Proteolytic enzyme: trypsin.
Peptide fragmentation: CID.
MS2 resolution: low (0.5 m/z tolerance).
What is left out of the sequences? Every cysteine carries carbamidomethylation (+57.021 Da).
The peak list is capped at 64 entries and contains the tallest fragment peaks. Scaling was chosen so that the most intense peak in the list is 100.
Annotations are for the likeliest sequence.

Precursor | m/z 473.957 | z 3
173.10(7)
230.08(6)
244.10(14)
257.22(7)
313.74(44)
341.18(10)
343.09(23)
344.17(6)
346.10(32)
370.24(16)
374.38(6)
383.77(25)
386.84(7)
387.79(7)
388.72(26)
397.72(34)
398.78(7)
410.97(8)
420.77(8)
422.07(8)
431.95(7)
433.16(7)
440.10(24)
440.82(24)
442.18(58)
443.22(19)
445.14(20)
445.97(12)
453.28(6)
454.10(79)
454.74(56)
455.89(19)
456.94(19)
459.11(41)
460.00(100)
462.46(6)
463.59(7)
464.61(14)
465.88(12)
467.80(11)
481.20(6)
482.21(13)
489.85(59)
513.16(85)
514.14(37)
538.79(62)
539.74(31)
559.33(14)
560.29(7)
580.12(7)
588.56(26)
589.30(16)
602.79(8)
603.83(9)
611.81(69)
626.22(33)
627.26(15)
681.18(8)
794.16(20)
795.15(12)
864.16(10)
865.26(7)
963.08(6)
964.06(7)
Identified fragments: 244.10 is y2 +PK, 343.09 is y3 +V, 442.18 is y4 +V, 513.16 is y5 +A, 257.22 is y5^2, 626.22 is y6 +L, 313.74 is y6^2, 370.24 is y7^2 +L, 420.77 is y8^2 +T, 602.79 is y11^2 +HLI, 580.12 is b5, 681.18 is b6 +T, 341.18 is b6^2, 794.16 is b7 +L, 397.72 is b7^2, 454.10 is b8^2 +L, 489.85 is b9^2 +A, 588.56 is b11^2 +VV, 388.72 is b7-H2O^2, 445.14 is b8-H2O^2 or y12^3, 467.80 is precursor-H2O^3, 443.22 is y4+i, 514.14 is y5+i, 627.26 is y6+i, 795.15 is b7+i
Assignment: SEHLITLLAVVPK - 0.99
Formula: C66H114N16O18 | Monoisotopic mass: 1418.8497 Da | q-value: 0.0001 | Observed mass: 1418.849 Da | Order not shown by the fragments: S1-E2, H3-I5, P12-K13